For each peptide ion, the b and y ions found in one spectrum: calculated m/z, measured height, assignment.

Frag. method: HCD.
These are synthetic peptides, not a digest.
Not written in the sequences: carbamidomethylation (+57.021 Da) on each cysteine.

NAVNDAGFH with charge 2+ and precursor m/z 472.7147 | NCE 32
156.077	100	y1
186.087	66	b2
285.156	30	b3
303.145	24	y2
360.167	34	y3
431.204	38	y4
546.231	21	y5
660.274	63	y6
759.342	42	y7
830.379	8	y8

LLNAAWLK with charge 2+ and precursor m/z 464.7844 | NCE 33
147.113	22	y1
227.175	21	b2
260.197	24	y2
341.218	5	b3
412.255	2	b4
446.276	31	y3
483.293	2	b5
517.313	20	y4
588.350	25	y5
669.372	3	b6
702.393	100	y6
815.477	31	y7

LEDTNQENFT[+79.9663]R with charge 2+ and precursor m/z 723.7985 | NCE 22
175.119	10	y1
243.134	76	b2
356.133	12	y2
358.161	37	b3
459.209	20	b4
503.201	11	y3
545.222	10	y8^2
573.251	14	b5
602.735	44	y9^2
617.244	44	y4
667.256	20	y10^2
701.310	24	b6
746.287	39	y5
830.353	17	b7
874.345	21	y6
944.396	10	b8
988.388	36	y7
1089.436	33	y8
1091.464	9	b9
1204.463	100	y9
1333.506	5	y10